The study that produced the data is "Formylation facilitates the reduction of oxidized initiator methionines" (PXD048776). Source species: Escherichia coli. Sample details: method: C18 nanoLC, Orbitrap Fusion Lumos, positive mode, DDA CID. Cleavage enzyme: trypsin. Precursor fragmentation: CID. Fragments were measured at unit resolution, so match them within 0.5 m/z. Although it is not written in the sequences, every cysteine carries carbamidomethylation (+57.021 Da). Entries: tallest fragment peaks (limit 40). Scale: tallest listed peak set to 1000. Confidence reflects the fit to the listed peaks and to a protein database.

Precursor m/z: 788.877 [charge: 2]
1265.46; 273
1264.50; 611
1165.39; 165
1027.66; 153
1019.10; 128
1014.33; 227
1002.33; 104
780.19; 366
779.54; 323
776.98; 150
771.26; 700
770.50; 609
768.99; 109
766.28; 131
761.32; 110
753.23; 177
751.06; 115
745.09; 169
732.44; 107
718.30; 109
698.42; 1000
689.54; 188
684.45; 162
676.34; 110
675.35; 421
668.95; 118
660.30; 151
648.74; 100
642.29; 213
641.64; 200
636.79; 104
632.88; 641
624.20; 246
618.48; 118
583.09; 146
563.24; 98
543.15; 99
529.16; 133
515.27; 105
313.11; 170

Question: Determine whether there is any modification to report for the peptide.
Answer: No.

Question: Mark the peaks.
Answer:
mz,ion
313.11,y2
563.24,b5
632.88,b11(2+)
642.29,b6-H2O
660.30,b6
675.35,y11(2+)
698.42,b12(2+)
732.44,y12(2+)
780.19,precursor-H2O(2+)
1002.33,b9
1014.33,y8
1165.39,b10
1264.50,b11
1265.46,b11 M+1

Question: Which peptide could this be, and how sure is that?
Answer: LNPTHPNIDYVMY (confidence 0.99)

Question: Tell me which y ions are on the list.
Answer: y2, y8, y11 and y12.

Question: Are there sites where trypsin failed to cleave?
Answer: There are none.